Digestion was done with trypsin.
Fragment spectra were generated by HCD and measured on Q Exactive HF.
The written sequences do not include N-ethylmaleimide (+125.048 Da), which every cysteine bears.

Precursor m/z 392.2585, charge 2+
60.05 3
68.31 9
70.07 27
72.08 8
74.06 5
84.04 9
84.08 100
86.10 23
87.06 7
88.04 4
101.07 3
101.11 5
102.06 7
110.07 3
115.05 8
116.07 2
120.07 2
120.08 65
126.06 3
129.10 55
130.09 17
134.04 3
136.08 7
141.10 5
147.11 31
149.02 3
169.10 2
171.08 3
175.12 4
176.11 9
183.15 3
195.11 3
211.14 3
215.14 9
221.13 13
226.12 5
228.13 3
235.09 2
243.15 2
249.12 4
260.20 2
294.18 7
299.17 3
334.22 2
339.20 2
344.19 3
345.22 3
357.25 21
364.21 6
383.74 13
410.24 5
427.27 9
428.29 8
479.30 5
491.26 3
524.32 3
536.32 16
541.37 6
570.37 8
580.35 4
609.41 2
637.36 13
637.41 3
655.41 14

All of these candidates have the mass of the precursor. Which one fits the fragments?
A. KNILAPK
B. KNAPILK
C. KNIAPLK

C = KNIAPLK. Matched b and y ions by option: 6 for A, 7 for B and 10 for C.

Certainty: 0.98
Marked peaks: 70.07 is P immonium, 84.08 is K-NH3 immonium, 86.10 is L/I immonium, 87.06 is N immonium, 101.11 is a1, 129.10 is y1-H2O, 130.09 is y1-NH3, 147.11 is y1, 226.12 is b2-NH3, 243.15 is b2, 260.20 is y2, 299.17 is internal NIA, 339.20 is b3-NH3, 357.25 is y3, 383.74 is precursor-NH3²⁺, 410.24 is b4-NH3, 427.27 is b4, 428.29 is y4, 524.32 is b5, 541.37 is y5, 609.41 is a6, 637.41 is b6, 655.41 is y6